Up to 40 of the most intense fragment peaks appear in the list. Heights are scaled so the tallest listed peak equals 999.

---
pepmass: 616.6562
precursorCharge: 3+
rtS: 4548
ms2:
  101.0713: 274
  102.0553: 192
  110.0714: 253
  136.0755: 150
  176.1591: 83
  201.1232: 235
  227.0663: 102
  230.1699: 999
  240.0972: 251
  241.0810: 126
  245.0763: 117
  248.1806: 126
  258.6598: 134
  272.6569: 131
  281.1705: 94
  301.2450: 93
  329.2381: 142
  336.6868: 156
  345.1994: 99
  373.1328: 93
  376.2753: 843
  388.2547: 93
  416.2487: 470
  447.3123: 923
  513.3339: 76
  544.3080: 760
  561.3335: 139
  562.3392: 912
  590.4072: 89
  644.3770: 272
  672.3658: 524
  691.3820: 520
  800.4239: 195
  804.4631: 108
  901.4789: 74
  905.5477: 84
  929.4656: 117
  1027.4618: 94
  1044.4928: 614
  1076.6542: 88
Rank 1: (tmt)-WQQQEDLEDAK(tmt)
Conf.: confident
PTMs: a TMT 6/10/11-plex tag on the N-terminus and a TMT 6/10/11-plex tag on K11; Chemical formula: C75[13C]8H128N18[15N]2O27; Calculated mass: 1846.9467 Da; Precursor error: +0.0 ppm; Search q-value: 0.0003; Measured neutral mass: 1846.947 Da
Peaks accounted for:
376.2753: y1
447.3123: y2
562.3392: y3
691.3820: y4
804.4631: y5
416.2487: b1
544.3080: b2
672.3658: b3
800.4239: b4
929.4656: b5
1044.4928: b6
901.4789: y6-H2O
1027.4618: b6-NH3
388.2547: a1
644.3770: a3
227.0663: internal ED-H2O
245.0763: internal ED
373.1328: internal QED
101.0713: immonium Q
102.0553: immonium E
230.1699: whole tag

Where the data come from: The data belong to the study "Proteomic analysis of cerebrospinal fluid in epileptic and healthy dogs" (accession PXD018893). The origin of the sample is Canis lupus familiaris. Sample conditions: material: cerebrospinal fluid. The proteins were cleaved with trypsin. Run on Q Exactive Plus.